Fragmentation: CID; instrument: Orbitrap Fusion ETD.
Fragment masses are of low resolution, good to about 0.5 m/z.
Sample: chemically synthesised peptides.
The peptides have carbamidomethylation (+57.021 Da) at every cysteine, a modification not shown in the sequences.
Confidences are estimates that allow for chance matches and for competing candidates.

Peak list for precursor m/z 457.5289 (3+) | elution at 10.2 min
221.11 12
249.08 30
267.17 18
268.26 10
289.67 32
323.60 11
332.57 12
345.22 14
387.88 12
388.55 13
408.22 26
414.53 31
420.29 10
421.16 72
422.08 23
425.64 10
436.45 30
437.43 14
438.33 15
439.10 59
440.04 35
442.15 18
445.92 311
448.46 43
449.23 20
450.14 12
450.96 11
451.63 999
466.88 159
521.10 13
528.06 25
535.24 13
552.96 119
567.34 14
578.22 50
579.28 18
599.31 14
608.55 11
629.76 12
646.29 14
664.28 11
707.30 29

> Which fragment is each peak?
408.22  y3 +HDH
578.22  y5 +GL
289.67  y5^2
707.30  y6 +E
466.88  y8^2 +PQ
552.96  y10^2 +GD
439.10  b4
249.08  b2-H2O
421.16  b4-H2O
451.63  prec-H2O^3
422.08  b4-H2O 13C
579.28  y5 13C

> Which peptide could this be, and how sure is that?
EHGDPQEGLHDH 99%